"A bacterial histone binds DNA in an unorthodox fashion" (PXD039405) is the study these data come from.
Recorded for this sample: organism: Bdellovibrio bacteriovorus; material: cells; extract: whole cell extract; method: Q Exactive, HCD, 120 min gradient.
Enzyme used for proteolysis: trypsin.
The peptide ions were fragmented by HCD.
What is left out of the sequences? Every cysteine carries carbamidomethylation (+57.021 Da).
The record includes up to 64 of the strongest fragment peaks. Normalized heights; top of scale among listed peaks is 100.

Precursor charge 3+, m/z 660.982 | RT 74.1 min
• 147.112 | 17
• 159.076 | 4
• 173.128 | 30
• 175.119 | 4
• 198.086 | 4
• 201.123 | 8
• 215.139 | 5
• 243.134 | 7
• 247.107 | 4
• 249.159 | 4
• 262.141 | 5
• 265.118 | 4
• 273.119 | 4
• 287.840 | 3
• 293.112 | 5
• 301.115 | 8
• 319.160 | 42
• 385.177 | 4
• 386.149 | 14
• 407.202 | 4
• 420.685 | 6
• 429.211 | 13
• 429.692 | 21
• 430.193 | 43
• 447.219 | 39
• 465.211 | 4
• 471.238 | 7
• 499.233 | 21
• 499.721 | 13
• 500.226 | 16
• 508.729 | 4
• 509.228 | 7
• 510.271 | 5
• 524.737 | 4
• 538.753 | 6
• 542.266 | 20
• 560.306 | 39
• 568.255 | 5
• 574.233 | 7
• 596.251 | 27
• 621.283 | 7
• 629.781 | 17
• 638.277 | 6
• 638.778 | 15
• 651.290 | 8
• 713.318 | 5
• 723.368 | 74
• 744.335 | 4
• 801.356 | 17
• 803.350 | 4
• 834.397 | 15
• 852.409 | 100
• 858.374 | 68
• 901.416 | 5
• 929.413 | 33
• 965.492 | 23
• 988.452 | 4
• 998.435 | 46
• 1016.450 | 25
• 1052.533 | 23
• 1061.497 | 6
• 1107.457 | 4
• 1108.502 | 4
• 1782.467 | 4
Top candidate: M(+15.99)THISTGGGASLEYLQGDK - 0.99
Backbone bonds with an ion: 14 of 18 | Protein: Phosphoglycerate kinase (pgk, P62410) | Location: 371-389 | Organism: Bdellovibrio bacteriovorus
Assignments:
* 147.112 = y1
* 262.141 = y2
* 319.160 = y3
* 447.219 = y4
* 560.306 = y5
* 723.368 = y6
* 852.409 = y7
* 965.492 = y8
* 1052.533 = y9
* 386.149 = b3
* 499.233 = b4
* 744.335 = b7
* 801.356 = b8
* 858.374 = b9
* 429.692 = b9(2+)
* 929.413 = b10
* 465.211 = b10(2+)
* 1016.450 = b11
* 508.729 = b11(2+)
* 429.211 = y4-H2O
* 430.193 = y4-NH3
* 834.397 = y7-H2O
* 568.255 = b5-H2O
* 420.685 = b9-H2O(2+)
* 998.435 = b11-H2O
* 499.721 = b11-H2O(2+)
* 471.238 = a4
* 901.416 = a10
* 988.452 = a11
* 159.076 = int. TG
* 173.128 = int. IS-CO
* 201.123 = int. IS
* 215.139 = int. LE-CO
* 243.134 = int. LE
* 265.118 = int. EY-CO
* 273.119 = int. TGGG
* 293.112 = int. EY
* 301.115 = int. QGD